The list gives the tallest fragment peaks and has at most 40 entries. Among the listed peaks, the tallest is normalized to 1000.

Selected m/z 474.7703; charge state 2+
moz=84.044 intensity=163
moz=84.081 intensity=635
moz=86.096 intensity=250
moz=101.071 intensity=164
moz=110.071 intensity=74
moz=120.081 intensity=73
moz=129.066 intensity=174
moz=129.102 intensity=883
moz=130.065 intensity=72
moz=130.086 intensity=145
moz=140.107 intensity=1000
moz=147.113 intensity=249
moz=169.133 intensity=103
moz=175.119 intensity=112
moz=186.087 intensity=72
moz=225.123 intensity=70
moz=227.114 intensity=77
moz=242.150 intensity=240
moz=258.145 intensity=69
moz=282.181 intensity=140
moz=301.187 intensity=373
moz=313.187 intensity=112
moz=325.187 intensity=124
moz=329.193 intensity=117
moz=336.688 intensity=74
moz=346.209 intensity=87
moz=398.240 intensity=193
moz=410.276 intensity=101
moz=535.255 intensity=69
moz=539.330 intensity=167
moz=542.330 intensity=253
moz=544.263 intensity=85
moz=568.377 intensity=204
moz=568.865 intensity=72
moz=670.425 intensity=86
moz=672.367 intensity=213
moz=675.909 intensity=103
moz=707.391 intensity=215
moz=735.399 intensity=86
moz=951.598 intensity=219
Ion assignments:
129.102 y1-H2O
84.081 immonium K-NH3
301.187 y3
147.113 y1
242.150 b2
707.391 y6
130.086 y1-NH3
120.081 immonium F
225.123 b2-NH3
Hits: {"GK(prop)FMKPGK": "about even, 40%", "something else": "about even, 60%"}
Neutral mass: 947.526 Da

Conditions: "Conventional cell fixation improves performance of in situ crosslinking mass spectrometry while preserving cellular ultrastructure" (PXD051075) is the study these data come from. Species listed for the study: Escherichia coli and Homo sapiens. The sample: strain: A549; material: cells; treatment: no fixation; dose: 1 mM labeling reagent; time: 30 min labeling; medium: Ham's F-12K with 10% FBS. Protease: trypsin. The mass spectrometer used was Orbitrap Eclipse, with HCD as the fragmentation method.